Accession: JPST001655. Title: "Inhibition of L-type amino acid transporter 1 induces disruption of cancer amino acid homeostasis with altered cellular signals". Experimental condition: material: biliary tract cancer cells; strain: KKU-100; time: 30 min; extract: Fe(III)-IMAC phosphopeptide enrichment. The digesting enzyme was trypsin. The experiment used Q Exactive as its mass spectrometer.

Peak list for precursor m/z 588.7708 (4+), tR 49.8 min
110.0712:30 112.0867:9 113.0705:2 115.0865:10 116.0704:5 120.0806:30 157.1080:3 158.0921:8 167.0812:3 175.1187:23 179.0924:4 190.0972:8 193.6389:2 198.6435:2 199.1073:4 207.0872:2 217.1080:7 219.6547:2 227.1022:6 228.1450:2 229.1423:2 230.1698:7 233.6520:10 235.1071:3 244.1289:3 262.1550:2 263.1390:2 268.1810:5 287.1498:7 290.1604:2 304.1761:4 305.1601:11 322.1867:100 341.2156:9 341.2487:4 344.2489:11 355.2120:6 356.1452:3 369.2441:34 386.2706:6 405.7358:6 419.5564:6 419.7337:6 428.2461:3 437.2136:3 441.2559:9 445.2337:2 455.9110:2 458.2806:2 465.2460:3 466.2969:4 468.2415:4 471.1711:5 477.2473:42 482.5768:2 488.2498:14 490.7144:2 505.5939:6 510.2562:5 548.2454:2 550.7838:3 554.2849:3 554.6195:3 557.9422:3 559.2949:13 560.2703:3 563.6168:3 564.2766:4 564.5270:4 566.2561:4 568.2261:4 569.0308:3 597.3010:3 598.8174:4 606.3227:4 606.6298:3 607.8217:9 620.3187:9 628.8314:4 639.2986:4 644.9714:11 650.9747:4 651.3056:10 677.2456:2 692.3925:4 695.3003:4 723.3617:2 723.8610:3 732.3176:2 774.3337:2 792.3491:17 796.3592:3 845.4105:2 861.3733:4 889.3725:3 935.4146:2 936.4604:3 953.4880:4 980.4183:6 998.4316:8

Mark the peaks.
175.1187 [y1], 322.1867 [y2], 437.2136 [y3], 566.2561 [y4], 695.3003 [y5], 792.3491 [y6], 386.2706 [b1], 193.6389 [b1²⁺], 355.2120 [b4²⁺], 419.7337 [b5²⁺], 953.4880 [b6], 477.2473 [b6²⁺], 550.7838 [b7²⁺], 628.8314 [b8²⁺], 419.5564 [b8³⁺], 465.2460 [b9³⁺], 157.1080 [y1-H2O], 158.0921 [y1-NH3], 304.1761 [y2-H2O], 305.1601 [y2-NH3], 548.2454 [y4-H2O], 774.3337 [y6-H2O], 861.3733 [y7-H3PO4], 471.1711 [y7-H2O²⁺], 998.4316 [y8-H3PO4], 651.3056 [y10-H3PO4²⁺], 466.2969 [b2-NH3], 233.6520 [b2-NH3²⁺], 692.3925 [b4-NH3], 936.4604 [b6-NH3], 468.2415 [b6-H2O²⁺], 620.3187 [b8-NH3²⁺], 564.2766 [precursor-H3PO4⁴⁺], 199.1073 [int(PE-CO)], 227.1022 [int(PE)], 356.1452 [int(PEE)], 568.2261 [int(PPEED)], 110.0712 [imm(H)], 112.0867 [imm(R-NH3)], 120.0806 [imm(F)], 230.1698 [tag ion], 564.5270 [precursor-H3PO4⁴⁺+i]

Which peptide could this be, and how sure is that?
(+229.16)-RPPEEDFRHS(+79.97)PEEDFR - very strong

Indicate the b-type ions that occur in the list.
b1, b4, b5, b6, b7, b8 and b9.

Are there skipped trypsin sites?
n = 1; after R8.

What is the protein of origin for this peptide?
RNA-binding protein 12B (RBM12B, Q8IXT5), residues 701 to 716.

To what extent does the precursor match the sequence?
Against the calculated m/z of 588.7706, the error is +0.3 ppm.